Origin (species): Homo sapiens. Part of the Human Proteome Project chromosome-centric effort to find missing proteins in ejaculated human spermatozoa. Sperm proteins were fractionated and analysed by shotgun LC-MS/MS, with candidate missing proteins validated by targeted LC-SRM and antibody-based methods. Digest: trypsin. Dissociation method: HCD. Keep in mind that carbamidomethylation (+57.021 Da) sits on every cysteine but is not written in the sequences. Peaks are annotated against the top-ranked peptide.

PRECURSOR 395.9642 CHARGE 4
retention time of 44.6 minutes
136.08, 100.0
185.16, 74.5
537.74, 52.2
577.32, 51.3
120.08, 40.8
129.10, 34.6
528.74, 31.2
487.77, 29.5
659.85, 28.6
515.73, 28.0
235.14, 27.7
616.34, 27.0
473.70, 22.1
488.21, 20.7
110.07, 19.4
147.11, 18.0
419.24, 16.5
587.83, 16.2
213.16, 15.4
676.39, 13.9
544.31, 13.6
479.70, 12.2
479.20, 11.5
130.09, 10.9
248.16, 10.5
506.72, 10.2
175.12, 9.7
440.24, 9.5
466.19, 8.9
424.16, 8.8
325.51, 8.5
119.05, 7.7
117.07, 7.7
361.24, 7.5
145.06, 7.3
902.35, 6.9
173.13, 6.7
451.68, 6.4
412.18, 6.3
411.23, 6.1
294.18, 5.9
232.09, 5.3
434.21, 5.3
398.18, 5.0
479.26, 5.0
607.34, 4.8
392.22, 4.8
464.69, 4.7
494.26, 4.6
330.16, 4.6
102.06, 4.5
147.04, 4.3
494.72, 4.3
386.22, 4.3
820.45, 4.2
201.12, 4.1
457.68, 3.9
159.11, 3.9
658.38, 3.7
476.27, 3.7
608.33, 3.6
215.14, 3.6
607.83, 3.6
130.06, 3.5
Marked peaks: y1+ +R 175.12; y6++ 419.24; y7++ +H 487.77; y7+++ 325.51; y8++ +L 544.31; y9++ +S 587.83; y9+++ 392.22; y10++ +G 616.34; y10+++ 411.23; y11++ +S 659.85; y11+++ 440.24; y6-NH3+ 820.45; y7-NH3++ 479.26; y10-NH3++ 607.83; a2+ 235.14; internal SGS 232.09; imm H 110.07; imm F 120.08; imm Y 136.08; y10-NH3++ M+1 608.33
Best candidate: YVSGSLHYFRVPR [high]
Elemental formula: C74H109N21O18 | Precursor error: +1.1 ppm | Bonds covered: 7 of 12 | Neutral mass: 1579.828 Da | Order not fixed by the main ion series: Y1-V2, Y8-P12